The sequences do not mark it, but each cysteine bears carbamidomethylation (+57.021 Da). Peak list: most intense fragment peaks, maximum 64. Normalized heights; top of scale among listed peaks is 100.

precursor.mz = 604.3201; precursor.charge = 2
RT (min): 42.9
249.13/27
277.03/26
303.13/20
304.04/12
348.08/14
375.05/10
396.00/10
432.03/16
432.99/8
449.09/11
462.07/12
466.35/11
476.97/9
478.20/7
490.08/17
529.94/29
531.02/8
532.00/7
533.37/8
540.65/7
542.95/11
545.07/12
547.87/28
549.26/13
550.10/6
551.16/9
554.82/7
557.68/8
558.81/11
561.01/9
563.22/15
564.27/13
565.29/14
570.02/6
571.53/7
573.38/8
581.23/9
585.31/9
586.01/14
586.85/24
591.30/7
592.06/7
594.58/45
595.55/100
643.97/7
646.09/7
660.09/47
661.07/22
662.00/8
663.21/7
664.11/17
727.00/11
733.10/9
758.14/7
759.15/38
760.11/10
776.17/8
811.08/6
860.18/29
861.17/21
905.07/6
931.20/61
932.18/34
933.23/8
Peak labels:
b2 277.03
y3 303.13
b3 348.08
y4 432.03
b4 449.09
y5 545.07
y10++ or b5 547.87
p-H2O++ 595.55
y6 660.09
y6 13C 661.07
b7-H2O 758.14
y7 759.15
y7 13C 760.11
b7 776.17
y8 860.18
y8 13C 861.17
b8 905.07
y9 931.20
y9 13C 932.18
Peptide call: LYATVDIEGAR
Estimated confidence: firm
Alternatives: none in contention
Matched intensity: 50%
Bonds covered: 7 of 10
Measured neutral mass: 1206.626 Da
Stretches of unproven order: L1-Y2, G9-R11

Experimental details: Peptides were generated by digestion with trypsin. Spectra were acquired by CID fragmentation. Fragments were measured at unit resolution, so match them within 0.5 m/z.